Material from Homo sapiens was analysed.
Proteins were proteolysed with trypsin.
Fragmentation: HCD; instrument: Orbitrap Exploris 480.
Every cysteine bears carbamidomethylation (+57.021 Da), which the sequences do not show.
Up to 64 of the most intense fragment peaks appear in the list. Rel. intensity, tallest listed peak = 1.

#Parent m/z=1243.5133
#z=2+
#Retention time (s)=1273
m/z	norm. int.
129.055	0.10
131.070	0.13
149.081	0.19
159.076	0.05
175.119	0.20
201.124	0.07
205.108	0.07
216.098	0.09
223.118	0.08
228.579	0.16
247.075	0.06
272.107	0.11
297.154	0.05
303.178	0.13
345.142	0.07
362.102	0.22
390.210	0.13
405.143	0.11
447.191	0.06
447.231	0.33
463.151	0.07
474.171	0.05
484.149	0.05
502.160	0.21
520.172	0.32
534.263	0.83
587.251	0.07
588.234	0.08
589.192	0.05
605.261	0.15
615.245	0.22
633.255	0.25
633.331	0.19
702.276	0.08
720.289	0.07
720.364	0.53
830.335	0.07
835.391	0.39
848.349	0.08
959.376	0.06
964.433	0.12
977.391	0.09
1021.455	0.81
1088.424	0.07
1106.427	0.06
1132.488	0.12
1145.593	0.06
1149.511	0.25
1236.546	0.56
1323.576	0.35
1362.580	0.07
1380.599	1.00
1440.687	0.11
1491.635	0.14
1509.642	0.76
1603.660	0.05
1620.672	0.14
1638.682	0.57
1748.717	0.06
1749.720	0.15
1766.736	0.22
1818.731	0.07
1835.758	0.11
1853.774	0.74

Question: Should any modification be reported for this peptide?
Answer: No modification to report.

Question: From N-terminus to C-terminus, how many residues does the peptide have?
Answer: Residue count: 24.

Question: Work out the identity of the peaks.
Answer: y1 +R 175.119; y2 +Q 303.178; y3 +S 390.210; y4 +G 447.231; y5 +S 534.263; y6 +V 633.331; y7 +S 720.364; y8 +D 835.391; y9 +E 964.433; y10 +G 1021.455; y11 +Q 1149.511; y12 +S 1236.546; y13 +S 1323.576; y14 +G 1380.599; y15 +E 1509.642; y16 +E 1638.682; y17 +Q 1766.736; y18 +S 1853.774; b2 +GT 159.076; b4 +MD 405.143; b5 +D 520.172; b6 +I 633.255; b7 +S 720.289; b8 +Q 848.349; b9 +E 977.391; b10 +E 1106.427; y11-NH3 1132.488; y14-H2O 1362.580; y15-H2O 1491.635; y16-H2O 1620.672; y17-H2O 1748.717; y17-NH3 1749.720; y18-H2O 1835.758; b3-H2O 272.107; b5-H2O 502.160; b6-H2O 615.245; b7-H2O 702.276; b8-H2O 830.335; b9-H2O 959.376; b10-H2O 1088.424; a6 605.261; int. IS 201.124; int. SQ 216.098; int. MD 247.075; int. SQE 345.142; int. MDD 362.102; int. TMDD 463.151

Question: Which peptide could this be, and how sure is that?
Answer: GTMDDISQEEGSSQGEDSVSGSQR
ID confidence: secure, 99%
Competing matches: none found

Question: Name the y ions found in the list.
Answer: y1, y2, y3, y4, y5, y6, y7, y8, y9, y10, y11, y12, y13, y14, y15, y16, y17 and y18.

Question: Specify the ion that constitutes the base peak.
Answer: The annotation at m/z 1380.599 is y14, which stands for the last 14 residues (GSSQGEDSVSGSQR), charge 1+.

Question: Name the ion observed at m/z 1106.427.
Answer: m/z 1106.427 is identified as b10, representing the first 10 residues (GTMDDISQEE), charge 1+.

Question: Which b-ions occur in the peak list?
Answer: b2, b4, b5, b6, b7, b8, b9 and b10.